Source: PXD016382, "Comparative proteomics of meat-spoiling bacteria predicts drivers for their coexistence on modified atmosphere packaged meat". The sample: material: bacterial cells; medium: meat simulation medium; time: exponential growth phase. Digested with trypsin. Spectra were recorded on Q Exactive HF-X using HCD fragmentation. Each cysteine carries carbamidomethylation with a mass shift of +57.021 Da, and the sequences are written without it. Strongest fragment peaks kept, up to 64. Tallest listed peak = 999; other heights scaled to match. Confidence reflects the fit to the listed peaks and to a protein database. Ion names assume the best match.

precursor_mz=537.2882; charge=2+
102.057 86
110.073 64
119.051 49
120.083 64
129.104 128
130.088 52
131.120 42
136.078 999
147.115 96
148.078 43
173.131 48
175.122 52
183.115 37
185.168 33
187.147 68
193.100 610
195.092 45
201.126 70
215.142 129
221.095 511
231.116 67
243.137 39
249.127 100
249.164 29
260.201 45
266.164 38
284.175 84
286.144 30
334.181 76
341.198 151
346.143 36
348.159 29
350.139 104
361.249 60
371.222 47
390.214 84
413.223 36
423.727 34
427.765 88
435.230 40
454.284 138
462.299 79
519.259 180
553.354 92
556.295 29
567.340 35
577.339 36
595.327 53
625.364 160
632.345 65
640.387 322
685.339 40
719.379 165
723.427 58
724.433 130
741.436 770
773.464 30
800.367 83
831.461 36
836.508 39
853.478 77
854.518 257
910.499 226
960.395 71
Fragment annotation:
y1 +K	147.115
y2 +L	260.201
y3 +T	361.249
y4 +T	462.299
y5 +Y	625.364
y6 +V	724.433
y7 +E	853.478
y8 +G	910.499
b2 +YG	221.095
b3 +E	350.139
y1-H2O	129.104
y1-NH3	130.088
a2	193.100
TL-CO internal	187.147
TL internal	215.142
GEV internal	286.144
immonium E	102.057
immonium Y	136.078
Sequence: YGEVYTTLK
ID confidence: very strong
Close rivals: -
Monoisotopic mass: 1072.5441 Da
Intensity explained: 47%
From protein: Lipid II isoglutaminyl synthase (glutamine-hydrolyzing) subunit MurT (murT, A0A1D2LSK5)
Position in protein: 143-151
Species: Brochothrix thermosphacta
Observed mass: 1072.562 Da
Residues the ladder does not order: none